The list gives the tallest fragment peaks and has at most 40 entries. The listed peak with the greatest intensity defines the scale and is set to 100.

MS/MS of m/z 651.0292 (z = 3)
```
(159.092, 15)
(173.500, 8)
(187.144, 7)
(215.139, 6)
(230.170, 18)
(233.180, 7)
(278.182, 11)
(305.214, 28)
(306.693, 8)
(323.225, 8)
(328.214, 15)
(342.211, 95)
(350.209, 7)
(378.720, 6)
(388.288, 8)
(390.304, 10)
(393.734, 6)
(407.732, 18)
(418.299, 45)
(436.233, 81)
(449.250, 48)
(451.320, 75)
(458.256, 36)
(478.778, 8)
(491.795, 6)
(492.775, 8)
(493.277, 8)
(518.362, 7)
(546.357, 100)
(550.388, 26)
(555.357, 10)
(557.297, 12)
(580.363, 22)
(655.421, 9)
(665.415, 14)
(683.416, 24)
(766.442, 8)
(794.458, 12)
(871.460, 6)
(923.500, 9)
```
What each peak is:
m/z 451.320: y1+
m/z 550.388: y2+
m/z 665.415: y3+
m/z 794.458: y4+
m/z 923.500: y5+
m/z 418.299: b1+
m/z 546.357: b2+
m/z 683.416: b3+
m/z 342.211: b3++
m/z 407.732: b4++
m/z 458.256: b5++
m/z 449.250: b5-H2O++
m/z 390.304: a1+
m/z 518.362: a2+
m/z 655.421: a3+
m/z 187.144: int(TL-CO)
m/z 215.139: int(TL)
m/z 305.214: tag ion
Top hit: [TMTpro]-LQHMTLEEDVK[TMTpro]
P(correct): 99%
PTMs: a TMTpro tag on the N-terminus and a TMTpro tag on K11
Share of listed intensity explained: 67%
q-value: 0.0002
Source protein: N-acylneuraminate-9-phosphatase (Nanp, Q5M969)
Residues: 105-115
Taxon: Rattus norvegicus
Order not shown by the fragments: none

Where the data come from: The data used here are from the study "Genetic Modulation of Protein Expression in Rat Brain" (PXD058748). The sample was prepared from Rattus norvegicus. Proteins were proteolysed with trypsin. Tandem mass spectra were obtained on Orbitrap Fusion by means of HCD fragmentation.